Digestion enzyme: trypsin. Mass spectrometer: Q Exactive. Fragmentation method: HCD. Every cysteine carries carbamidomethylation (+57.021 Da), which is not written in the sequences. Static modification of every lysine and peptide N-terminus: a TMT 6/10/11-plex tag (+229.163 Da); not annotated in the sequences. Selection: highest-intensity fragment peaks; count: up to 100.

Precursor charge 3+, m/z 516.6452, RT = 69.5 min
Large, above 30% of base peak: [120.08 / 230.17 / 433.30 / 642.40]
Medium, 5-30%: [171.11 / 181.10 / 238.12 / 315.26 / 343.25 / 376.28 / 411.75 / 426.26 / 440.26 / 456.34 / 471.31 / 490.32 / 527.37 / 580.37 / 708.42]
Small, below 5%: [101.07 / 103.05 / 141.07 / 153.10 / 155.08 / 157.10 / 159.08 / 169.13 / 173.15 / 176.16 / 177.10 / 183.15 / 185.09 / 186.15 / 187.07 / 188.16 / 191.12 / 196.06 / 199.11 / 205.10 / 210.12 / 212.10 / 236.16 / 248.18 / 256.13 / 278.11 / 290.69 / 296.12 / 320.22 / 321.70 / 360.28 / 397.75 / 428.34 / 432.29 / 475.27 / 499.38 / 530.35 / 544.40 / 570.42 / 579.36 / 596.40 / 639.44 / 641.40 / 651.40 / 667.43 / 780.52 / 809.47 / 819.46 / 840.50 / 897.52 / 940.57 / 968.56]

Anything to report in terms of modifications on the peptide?
No reportable modification.

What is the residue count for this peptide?
The peptide is 11 residues long.

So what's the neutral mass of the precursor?
The m/z less the proton mass (1.00728), all multiplied by 3, is 1546.914 Da.

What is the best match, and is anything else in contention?
1. LLADPTGAFGK	99%

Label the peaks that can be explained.
642.40 b4, 433.30 y2, 120.08 F immonium, 230.17 whole tag, 580.37 y3, 343.25 b1, 181.10 internal-PT-H2O, 527.37 b3, 456.34 b2, 376.28 y1, 708.42 y5, 315.26 a1, 238.12 internal-PTG-H2O, 171.11 internal-PT-CO, 651.40 y4, 897.52 b7, 290.69 y3++, 428.34 a2, 187.07 internal-AD, 205.10 internal-FG, 499.38 a3, 809.47 y6, 141.07 internal-TG-H2O, 256.13 internal-PTG, 199.11 internal-PT, 840.50 b6, 940.57 a8, 159.08 internal-TG, 968.56 b8, 177.10 internal-FG-CO